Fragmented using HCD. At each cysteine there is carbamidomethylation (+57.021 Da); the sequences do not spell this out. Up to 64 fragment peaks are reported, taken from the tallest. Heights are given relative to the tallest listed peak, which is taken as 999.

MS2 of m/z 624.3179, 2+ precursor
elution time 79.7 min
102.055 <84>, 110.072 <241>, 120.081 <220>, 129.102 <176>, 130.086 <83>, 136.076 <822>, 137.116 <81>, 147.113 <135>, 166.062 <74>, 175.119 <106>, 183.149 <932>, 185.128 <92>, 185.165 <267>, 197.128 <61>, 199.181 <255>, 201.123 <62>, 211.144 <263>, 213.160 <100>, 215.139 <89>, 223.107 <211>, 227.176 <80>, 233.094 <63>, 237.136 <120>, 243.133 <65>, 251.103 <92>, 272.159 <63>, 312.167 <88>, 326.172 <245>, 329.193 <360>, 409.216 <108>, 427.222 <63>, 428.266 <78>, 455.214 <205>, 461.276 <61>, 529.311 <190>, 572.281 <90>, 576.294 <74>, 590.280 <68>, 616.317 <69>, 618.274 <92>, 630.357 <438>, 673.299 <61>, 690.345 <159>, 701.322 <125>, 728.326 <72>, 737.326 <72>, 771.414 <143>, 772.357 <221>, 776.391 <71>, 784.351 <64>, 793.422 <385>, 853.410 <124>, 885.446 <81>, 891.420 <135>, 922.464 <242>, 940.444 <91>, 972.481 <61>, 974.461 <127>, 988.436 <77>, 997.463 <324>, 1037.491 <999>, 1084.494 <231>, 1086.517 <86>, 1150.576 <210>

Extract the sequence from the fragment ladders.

The precursor has m/z 624.3179 and charge 2+, which gives a neutral mass of 1246.621 Da.

y ladder, read from the C-terminal end, beginning with water plus a proton (19.018):
y1 175.119: +156.101 = R
y3 329.193: +154.074 = a gap that may be G + P (this step gives no order)
y4 428.266: +99.073 = V
y5 529.311: +101.045 = T
y6 630.357: +101.046 = T
y7 793.422: +163.065 = Y
y8 922.464: +129.042 = E
y9 1037.491: +115.027 = D
y10 1150.576: +113.085 = L/I
From the last y ion up to MH+: 97.05 = P

Starting from a proton (1.007), the b series reads from the N-terminus:
b2 211.144: +210.137 = a gap that may be L/I + P (this step gives no order)
b3 326.172: +115.028 = D
b4 455.214: +129.042 = E
b5 618.274: +163.060 = Y

Partial sequence: PLDEYTTV<gap 154.074>R. I and L are not distinguished.

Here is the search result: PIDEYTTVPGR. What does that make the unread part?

Gap 154.074 -> PG (154.074)
Its calculated mass is 1246.619 Da, and the precursor gives 1246.621.

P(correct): 0.99
Marked peaks: 175.12 y1, 329.19 y3, 428.27 y4, 529.31 y5, 630.36 y6, 793.42 y7, 922.46 y8, 1037.49 y9, 1150.58 y10, 211.14 b2, 326.17 b3, 455.21 b4, 618.27 b5, 312.17 y3-NH3, 776.39 y7-NH3, 701.32 b6-H2O, 183.15 a2, 427.22 a4, 590.28 a5, 197.13 int(VP), 201.12 int(TV), 102.06 Imm-E, 136.08 Imm-Y